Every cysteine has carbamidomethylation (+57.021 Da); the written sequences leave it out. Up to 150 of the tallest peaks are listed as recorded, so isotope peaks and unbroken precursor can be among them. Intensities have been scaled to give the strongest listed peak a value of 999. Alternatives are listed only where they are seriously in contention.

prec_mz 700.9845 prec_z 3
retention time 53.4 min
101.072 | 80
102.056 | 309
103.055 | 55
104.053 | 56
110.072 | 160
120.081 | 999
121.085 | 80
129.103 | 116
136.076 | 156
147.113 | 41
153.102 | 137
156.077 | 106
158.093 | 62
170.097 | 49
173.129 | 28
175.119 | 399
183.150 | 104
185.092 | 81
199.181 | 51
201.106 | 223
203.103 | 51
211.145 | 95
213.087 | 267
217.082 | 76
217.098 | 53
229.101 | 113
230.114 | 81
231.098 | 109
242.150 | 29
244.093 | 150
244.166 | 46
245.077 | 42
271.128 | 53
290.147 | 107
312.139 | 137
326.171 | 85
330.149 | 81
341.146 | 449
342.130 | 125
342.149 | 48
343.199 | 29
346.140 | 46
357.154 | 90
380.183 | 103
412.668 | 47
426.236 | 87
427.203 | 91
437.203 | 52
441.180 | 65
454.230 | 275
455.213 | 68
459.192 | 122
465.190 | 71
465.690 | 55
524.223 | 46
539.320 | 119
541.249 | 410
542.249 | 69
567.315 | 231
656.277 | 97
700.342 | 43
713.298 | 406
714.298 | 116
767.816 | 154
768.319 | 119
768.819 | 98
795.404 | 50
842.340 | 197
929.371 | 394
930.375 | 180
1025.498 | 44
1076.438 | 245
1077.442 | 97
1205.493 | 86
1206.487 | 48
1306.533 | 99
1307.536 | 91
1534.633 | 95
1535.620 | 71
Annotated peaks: 175.119 y1; 290.147 y2; 427.203 y3; 541.249 y4; 271.128 y4++; 656.277 y5; 713.298 y6; 357.154 y6++; 842.340 y7; 929.371 y8; 465.190 y8++; 1076.438 y9; 1205.493 y10; 1306.533 y11; 1534.633 y13; 767.816 y13++; 211.145 b2; 326.171 b3; 454.230 b4; 567.315 b5; 795.404 b7; 1025.498 b9; 158.093 y1-NH3; 524.223 y4-NH3; 412.668 y7-H2O++; 437.203 b4-NH3; 183.150 a2; 426.236 a4; 539.320 a5; 185.092 int(PD-CO); 201.106 int(PM-CO); 203.103 int(TE-CO); 213.087 int(PD); 217.082 int(SE); 229.101 int(PM); 231.098 int(TE); 242.150 int(QL); 244.093 int(DQ); 312.139 int(PMT-H2O); 330.149 int(PMT); 341.146 int(PDQ); 459.192 int(PMTE); 101.072 Imm-Q; 102.056 Imm-E; 104.053 Imm-M; 110.072 Imm-H; 120.081 Imm-F; 121.085 Imm-F M+1; 342.149 int(PDQ) M+1; 465.690 y8++ M+1; 542.249 y4 M+1; 714.298 y6 M+1; 768.319 y13++ M+1; 768.819 y13++ M+2; 930.375 y8 M+1; 1077.442 y9 M+1; 1206.487 y10 M+1; 1307.536 y11 M+1
Peptide call: LPDQLPMTEFSEGDNHDR (secure)
Modified residues: none
Calculated monoisotopic mass: 2099.9218 Da
Precursor mass error: +4.7 ppm
Share of listed intensity explained: 85%
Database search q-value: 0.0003
Species: Equus caballus
Order not fixed by the main ion series: L1-P2, P6-M7

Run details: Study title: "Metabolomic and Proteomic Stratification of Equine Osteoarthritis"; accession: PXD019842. The sample derives from Equus caballus. The sample: material: synovial fluid; extract: ProteoMiner depleted. The protease here was trypsin. Run on Q Exactive.